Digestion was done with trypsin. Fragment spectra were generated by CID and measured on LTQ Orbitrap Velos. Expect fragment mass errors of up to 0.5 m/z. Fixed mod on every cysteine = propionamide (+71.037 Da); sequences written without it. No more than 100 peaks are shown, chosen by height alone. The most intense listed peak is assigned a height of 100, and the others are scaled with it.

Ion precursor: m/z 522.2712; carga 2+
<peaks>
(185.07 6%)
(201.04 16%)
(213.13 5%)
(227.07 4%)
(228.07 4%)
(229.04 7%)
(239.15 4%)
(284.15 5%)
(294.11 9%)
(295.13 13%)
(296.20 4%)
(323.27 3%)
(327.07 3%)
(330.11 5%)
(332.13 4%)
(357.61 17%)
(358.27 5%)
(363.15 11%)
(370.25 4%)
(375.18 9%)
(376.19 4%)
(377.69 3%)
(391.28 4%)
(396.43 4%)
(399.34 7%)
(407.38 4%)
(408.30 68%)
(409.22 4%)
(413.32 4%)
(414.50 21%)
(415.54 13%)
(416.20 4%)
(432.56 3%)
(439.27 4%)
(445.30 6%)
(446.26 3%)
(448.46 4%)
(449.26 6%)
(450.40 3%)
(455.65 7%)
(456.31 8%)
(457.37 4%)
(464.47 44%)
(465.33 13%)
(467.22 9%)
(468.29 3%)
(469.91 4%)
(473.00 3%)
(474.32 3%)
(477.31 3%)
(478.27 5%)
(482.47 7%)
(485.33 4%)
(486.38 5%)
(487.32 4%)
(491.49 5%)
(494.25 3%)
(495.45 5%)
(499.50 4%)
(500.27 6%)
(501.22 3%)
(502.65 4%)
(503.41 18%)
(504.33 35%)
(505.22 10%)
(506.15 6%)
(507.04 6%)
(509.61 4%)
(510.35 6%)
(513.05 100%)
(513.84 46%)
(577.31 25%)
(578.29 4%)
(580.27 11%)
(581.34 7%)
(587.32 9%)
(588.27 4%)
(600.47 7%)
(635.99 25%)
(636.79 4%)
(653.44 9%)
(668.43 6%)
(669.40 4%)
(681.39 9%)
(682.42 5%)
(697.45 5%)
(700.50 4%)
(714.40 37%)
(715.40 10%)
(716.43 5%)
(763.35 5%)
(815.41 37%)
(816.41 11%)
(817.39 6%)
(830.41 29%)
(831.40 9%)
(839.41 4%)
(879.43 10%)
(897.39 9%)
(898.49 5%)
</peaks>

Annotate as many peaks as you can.
363.15 y3 +SEK
577.31 y5 +IT
714.40 y6 +H
357.61 y6^2
815.41 y7 +T
408.30 y7^2
229.04 b2 +DL
330.11 b3 +T
467.22 b4 +H
580.27 b5 +I
681.39 b6 +T
897.39 b8 +SE
879.43 b8-18
201.04 a2
464.47 y4 or y8^2
513.05 precursor-18^2
468.29 b4 iso1
578.29 y5 iso1
715.40 y6 iso1
816.41 y7 iso1
898.49 b8 iso1

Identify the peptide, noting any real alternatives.
DLTHITSEK
Estimated confidence: confident

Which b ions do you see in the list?
b2, b3, b4, b5, b6 and b8.